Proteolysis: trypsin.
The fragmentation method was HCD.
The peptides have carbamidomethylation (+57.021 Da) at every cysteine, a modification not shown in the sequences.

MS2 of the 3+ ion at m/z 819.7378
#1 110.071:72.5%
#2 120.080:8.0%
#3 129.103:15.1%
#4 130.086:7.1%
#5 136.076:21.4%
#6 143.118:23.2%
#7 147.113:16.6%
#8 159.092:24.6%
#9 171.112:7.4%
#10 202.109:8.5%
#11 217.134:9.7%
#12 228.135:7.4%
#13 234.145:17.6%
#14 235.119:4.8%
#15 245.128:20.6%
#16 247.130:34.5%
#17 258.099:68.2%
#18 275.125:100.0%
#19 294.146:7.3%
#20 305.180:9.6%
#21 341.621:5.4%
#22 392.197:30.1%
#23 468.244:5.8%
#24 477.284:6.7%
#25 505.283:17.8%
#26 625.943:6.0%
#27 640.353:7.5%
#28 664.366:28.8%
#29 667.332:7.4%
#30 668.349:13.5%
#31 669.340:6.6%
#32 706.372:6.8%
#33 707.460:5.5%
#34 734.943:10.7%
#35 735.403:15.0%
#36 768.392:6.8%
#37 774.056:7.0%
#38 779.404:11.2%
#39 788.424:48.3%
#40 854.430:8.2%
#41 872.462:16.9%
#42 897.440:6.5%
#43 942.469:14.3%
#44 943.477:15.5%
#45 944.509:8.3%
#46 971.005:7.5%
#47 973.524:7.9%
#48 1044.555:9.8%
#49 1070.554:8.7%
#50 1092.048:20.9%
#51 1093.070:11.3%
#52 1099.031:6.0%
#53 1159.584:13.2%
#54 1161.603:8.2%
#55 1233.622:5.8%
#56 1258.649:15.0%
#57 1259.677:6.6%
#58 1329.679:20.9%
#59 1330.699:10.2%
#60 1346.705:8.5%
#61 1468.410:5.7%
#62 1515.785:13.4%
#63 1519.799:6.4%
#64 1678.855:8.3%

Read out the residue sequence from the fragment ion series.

Since the precursor at m/z 819.7378 has charge 3+, its neutral mass is 2456.192 Da.

y ions in order from the C-terminus, measured from water plus a proton (19.018):
y1 147.113: +128.095 = K
y2 234.145: +87.032 = S
y3 305.180: +71.035 = A
y4 468.244: +163.064 = Y
y6 664.366: +196.122 = maybe P + V; order not shown
y7 735.403: +71.037 = A
y8 872.462: +137.059 = H
y9 973.524: +101.062 = T
y10 1044.555: +71.031 = A
y11 1159.584: +115.029 = D
y12 1258.649: +99.065 = V
y13 1329.679: +71.030 = A
Between the last y ion and the whole peptide (MH+): 1127.52 = an open gap

b series, read from the N-terminus, starting from a proton (1.007):
b2 275.125: +274.118 = tentatively H + H
b? 779.404: +504.279 = an open gap
b? 942.469: +163.065 = Y

From b 942.469, y 1329.679 and the neutral mass: 186.06 = W

These singly charged ions give only part of the sequence: <274.118><504.279>YWAVDATHA<196.122>YASK.

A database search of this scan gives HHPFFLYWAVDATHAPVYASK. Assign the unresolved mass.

Gap 274.118 -> HH (274.118)
Gap 504.279 -> PFFL (504.274)
Gap 196.122 -> PV (196.121)
The peptide's calculated mass is 2456.207 Da.

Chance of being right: 0.99
Assignments: {"110.071": "imm(H)", "120.080": "imm(F)", "129.103": "y1-H2O", "130.086": "y1-NH3", "136.076": "imm(Y)", "143.118": "int. AV-CO", "147.113": "y1", "159.092": "imm(W)", "171.112": "int. AV", "217.134": "int. PF-CO", "234.145": "y2", "235.119": "int. HP", "245.128": "int. PF", "247.130": "a2", "275.125": "b2", "305.180": "y3", "392.197": "int. PFF", "468.244": "y4", "505.283": "int. PFFL", "664.366": "y6", "668.349": "int. PFFLY", "735.403": "y7", "774.056": "y20 3+", "779.404": "b6", "872.462": "y8", "897.440": "b15 2+", "942.469": "b7", "943.477": "b7 13C", "973.524": "y9", "1044.555": "y10", "1092.048": "y19 2+", "1159.584": "y11", "1258.649": "y12", "1329.679": "y13", "1515.785": "y14", "1678.855": "y15"}